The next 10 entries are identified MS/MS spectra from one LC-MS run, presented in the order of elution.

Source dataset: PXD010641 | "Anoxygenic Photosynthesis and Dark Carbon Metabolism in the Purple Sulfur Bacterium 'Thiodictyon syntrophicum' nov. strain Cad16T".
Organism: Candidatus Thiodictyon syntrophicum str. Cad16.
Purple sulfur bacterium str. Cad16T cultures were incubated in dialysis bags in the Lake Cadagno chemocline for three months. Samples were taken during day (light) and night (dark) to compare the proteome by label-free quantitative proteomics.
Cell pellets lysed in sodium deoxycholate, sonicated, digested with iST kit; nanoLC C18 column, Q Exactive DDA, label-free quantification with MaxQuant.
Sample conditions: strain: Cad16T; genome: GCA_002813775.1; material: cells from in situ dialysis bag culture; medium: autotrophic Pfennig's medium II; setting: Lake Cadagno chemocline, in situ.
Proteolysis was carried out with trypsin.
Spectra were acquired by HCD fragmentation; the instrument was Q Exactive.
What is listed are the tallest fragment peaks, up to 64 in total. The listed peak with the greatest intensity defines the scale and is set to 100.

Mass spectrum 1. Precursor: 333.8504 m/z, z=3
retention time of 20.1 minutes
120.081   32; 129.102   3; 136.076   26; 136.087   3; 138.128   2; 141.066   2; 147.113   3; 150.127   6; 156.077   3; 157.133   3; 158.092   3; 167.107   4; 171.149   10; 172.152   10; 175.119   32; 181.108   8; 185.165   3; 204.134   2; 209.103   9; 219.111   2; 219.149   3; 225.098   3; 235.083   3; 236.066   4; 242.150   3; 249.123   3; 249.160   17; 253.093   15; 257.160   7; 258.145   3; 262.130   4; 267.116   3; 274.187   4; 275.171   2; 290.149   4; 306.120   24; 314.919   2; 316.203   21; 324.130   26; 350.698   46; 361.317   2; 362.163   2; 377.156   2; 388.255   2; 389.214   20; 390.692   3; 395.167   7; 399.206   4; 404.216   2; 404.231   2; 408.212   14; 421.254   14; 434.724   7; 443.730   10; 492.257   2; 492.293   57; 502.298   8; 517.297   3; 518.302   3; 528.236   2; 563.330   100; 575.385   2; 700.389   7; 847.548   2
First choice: IADHAAFVR, 99%
Cleavages seen: 8 of 8
Residues whose order the peaks leave open: none
What each peak is: y1 +R at 175.119, y2 +V at 274.187, y3 +F at 421.254, y4 +A at 492.293, y5 +A at 563.330, y6 +H at 700.389, y6 2+ at 350.698, y7 2+ +D at 408.212, y8 2+ +A at 443.730, b4 2+ at 219.111, b6 2+ +AA at 290.149, y1-NH3 at 158.092, y2-NH3 at 257.160, y3-NH3 at 404.231, y7-H2O 2+ at 399.206, y8-H2O 2+ at 434.724, a2 at 157.133, int HA-CO at 181.108, int HA at 209.103, int DH-CO at 225.098, int DH at 253.093, int ADH at 324.130, int ADHA at 395.167, imm(F) at 120.081

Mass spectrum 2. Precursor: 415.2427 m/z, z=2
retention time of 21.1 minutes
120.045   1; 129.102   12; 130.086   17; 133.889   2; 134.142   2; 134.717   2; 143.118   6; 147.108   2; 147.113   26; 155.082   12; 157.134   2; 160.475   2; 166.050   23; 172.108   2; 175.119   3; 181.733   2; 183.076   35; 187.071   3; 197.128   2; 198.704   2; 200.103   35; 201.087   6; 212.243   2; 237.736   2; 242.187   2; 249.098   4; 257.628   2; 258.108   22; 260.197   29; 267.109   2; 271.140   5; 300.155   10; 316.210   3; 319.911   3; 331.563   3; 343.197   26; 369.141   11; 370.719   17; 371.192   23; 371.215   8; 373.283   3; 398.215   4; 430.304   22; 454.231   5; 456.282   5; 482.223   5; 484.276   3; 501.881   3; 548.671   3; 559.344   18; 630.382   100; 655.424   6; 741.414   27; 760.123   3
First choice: AQAEGLIK, 99%
Cleavages seen: 6 of 7
Residues whose order the peaks leave open: A1-Q2
What each peak is: y1 +K at 147.113, y2 +I at 260.197, y3 +L at 373.283, y4 +G at 430.304, y5 +E at 559.344, y6 +A at 630.382, b2 +AQ at 200.103, b3 +A at 271.140, y1-H2O at 129.102, y1-NH3 at 130.086, y2-H2O at 242.187, y7-NH3 at 741.414, y7-H2O 2+ at 370.719, y7-NH3 2+ at 371.215, b2-NH3 at 183.076, a2 at 172.108, int EG at 187.071, int AE at 201.087, int AEG at 258.108, int EGL at 300.155, int AEGL at 371.192

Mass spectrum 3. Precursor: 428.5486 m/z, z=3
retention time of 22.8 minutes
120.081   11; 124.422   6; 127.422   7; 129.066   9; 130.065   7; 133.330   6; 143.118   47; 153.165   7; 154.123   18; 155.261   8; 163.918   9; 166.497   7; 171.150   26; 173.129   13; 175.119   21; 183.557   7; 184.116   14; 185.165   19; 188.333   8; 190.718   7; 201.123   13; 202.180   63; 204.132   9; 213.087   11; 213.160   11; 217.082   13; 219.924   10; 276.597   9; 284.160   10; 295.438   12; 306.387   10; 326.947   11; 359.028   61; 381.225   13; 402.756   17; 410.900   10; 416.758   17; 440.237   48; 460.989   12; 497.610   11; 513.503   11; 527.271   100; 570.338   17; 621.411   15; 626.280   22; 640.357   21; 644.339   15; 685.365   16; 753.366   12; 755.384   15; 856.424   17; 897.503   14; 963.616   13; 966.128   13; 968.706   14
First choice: QEGITDISGHAR, 99%
Cleavages seen: 6 of 11
Residues whose order the peaks leave open: Q1-I4, G9-A11
What each peak is: y1 +R at 175.119, y4 +GHA at 440.237, y5 +S at 527.271, y6 +I at 640.357, y7 +D at 755.384, y8 +T at 856.424, b6-H2O at 626.280

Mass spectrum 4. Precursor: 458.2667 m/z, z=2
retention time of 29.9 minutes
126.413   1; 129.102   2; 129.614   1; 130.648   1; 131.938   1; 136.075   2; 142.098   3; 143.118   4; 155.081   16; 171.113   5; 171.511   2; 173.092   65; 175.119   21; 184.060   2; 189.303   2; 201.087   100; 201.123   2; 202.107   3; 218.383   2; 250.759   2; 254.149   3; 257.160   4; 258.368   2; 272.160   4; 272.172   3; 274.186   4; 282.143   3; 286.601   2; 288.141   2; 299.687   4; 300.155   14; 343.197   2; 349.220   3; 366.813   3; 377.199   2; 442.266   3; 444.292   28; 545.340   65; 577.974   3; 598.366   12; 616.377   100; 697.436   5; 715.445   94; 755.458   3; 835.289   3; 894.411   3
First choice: AEVATGLVR, 99%
Cleavages seen: 6 of 8
Residues whose order the peaks leave open: A1-E2, G6-L7
What each peak is: y1 +R at 175.119, y2 +V at 274.186, y4 +GL at 444.292, y5 +T at 545.340, y6 +A at 616.377, y7 +V at 715.445, b2 +AE at 201.087, b3 +V at 300.155, y2-NH3 at 257.160, y6-H2O at 598.366, y6-H2O 2+ at 299.687, y7-H2O at 697.436, y7-H2O 2+ at 349.220, b3-H2O at 282.143, a2 at 173.092, a3 at 272.160, int VA-CO at 143.118, int VA at 171.113, int ATGL at 343.197

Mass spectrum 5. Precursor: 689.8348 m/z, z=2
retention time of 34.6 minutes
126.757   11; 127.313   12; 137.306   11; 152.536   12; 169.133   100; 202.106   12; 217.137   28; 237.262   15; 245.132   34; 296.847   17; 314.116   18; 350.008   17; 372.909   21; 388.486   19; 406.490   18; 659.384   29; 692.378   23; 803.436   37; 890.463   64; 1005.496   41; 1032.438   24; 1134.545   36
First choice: LMEDSGSVQSVAR, 90%
Cleavages seen: 5 of 12
Residues whose order the peaks leave open: L1-M2, G6-S7, V8-R13
What each peak is: y6 at 659.384, y8 +GS at 803.436, y9 +S at 890.463, y10 +D at 1005.496, y11 +E at 1134.545, b2 +LM at 245.132, a2 at 217.137

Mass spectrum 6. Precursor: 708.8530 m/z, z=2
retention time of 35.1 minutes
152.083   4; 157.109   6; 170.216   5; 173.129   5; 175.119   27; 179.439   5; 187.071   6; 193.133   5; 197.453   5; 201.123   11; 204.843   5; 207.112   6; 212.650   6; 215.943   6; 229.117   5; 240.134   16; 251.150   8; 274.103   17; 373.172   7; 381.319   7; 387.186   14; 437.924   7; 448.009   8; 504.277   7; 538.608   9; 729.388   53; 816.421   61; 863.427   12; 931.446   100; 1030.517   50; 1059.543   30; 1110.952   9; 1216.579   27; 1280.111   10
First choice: LSGEVDSPQSIER, 99%
Cleavages seen: 7 of 12
Residues whose order the peaks leave open: L1-S2, G3-E4, P8-Q9, S10-E12
What each peak is: y1 +R at 175.119, y4 +SIE at 504.277, y6 +PQ at 729.388, y7 +S at 816.421, y8 +D at 931.446, y9 +V at 1030.517, y11 +GE at 1216.579, b2 +LS at 201.123, b4 +GE at 387.186, y1-H2O at 157.109, b3-H2O at 240.134, a2 at 173.129, int GE at 187.071, int EV at 229.117, int SGE at 274.103, int SGEV at 373.172

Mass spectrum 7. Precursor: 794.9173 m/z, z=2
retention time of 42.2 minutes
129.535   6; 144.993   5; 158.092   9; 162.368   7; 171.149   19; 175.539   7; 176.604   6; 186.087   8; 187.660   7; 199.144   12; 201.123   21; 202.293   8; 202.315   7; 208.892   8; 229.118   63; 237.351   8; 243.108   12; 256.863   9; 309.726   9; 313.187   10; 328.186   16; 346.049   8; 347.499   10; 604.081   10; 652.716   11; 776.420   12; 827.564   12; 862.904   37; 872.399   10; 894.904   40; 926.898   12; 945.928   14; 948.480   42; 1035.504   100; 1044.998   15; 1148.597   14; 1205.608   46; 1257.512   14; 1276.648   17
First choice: VVNAGLSGDTTAGGLTR, 90%
Cleavages seen: 7 of 16
Residues whose order the peaks leave open: G8-D9, T10-R17
What each peak is: y8 at 776.420, y10 +GD at 948.480, y11 +S at 1035.504, y12 +L at 1148.597, y13 +G at 1205.608, y14 +A at 1276.648, b2 +VV at 199.144, b3 +N at 313.187, y1-NH3 at 158.092, a2 at 171.149, int NA at 186.087, int LS at 201.123, int NAG at 243.108

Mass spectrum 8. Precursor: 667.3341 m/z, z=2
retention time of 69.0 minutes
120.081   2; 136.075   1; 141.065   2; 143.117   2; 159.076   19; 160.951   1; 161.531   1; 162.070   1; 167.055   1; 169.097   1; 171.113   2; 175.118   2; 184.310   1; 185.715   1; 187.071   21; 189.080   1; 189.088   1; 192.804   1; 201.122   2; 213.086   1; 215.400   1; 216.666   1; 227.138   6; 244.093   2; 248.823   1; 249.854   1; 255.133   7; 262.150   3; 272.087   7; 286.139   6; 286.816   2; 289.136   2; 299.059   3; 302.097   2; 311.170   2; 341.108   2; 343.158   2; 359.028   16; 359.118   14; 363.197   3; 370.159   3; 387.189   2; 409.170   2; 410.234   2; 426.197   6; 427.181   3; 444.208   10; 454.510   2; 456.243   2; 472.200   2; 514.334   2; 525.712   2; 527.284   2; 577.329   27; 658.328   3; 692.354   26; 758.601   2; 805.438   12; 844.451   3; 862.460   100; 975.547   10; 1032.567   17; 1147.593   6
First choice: DADGLGLDTLTSR, 99%
Cleavages seen: 10 of 12
Residues whose order the peaks leave open: D1-A2, T9-L10
What each peak is: y1 +R at 175.118, y2 +S at 262.150, y3 +T at 363.197, y5 +TL at 577.329, y6 +D at 692.354, y7 +L at 805.438, y8 +G at 862.460, y9 +L at 975.547, y10 +G at 1032.567, y11 +D at 1147.593, b2 +DA at 187.071, b3 +D at 302.097, b4 +G at 359.118, b5 +L at 472.200, y8-H2O at 844.451, b4-H2O at 341.108, a2 at 159.076, a5 at 444.208, prec-H2O 2+ at 658.328, int GL-CO at 143.117, int GL at 171.113, int TS at 189.088, int ADG at 244.093, int DGL at 286.139, int DGLG at 343.158, int GLDT at 387.189

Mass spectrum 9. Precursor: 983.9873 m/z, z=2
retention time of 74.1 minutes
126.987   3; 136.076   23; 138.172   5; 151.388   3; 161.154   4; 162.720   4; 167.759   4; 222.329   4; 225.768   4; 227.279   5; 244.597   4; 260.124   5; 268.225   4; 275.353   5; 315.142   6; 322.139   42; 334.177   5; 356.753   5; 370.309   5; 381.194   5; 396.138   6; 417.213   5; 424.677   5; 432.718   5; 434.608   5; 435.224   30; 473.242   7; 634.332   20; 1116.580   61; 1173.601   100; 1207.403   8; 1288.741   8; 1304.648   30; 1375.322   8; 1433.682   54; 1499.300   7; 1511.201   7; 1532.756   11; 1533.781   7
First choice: TGYLVEMGPTGQVFQSPR, 90%
Cleavages seen: 7 of 17
Residues whose order the peaks leave open: T1-Y3, P9-V13, F14-R18
What each peak is: y5 at 634.332, y10 at 1116.580, y11 +G at 1173.601, y12 +M at 1304.648, y13 +E at 1433.682, y14 +V at 1532.756, b3 +TGY at 322.139, b4 +L at 435.224, b4-H2O at 417.213, int GYL at 334.177, int LVEM at 473.242, imm(Y) at 136.076

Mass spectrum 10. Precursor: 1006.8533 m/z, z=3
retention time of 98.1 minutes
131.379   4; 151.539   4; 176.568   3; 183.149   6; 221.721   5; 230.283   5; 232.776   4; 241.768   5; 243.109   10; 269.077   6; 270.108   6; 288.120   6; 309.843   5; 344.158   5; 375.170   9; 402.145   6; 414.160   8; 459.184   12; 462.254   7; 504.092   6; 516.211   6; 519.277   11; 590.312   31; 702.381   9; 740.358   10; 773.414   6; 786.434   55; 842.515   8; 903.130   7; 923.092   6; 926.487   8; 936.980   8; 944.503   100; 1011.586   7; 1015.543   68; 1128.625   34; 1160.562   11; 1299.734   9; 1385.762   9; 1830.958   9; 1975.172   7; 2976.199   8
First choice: DTAGNPIASAYVVVQM(ox)SGLLAGTPVAGSLDK, 90%
Cleavages seen: 12 of 30
Residues whose order the peaks leave open: D1-A3, G4-N5, P6-A8, S9-V12, V13-M16, S17-L19, G22-T23, P24-V25, S28-K31
What each peak is: y4 at 462.254, y5 +G at 519.277, y6 +A at 590.312, y8 +PV at 786.434, y10 +GT at 944.503, y11 +A at 1015.543, y12 +L at 1128.625, y15 +SGL at 1385.762, b3 +DTA at 288.120, b5 +GN at 459.184, b8 +PIA at 740.358, b12 at 1160.562, y10-H2O at 926.487, b3-H2O at 270.108, int AGN at 243.109, int TAGN at 344.158, int VQM(ox) at 375.170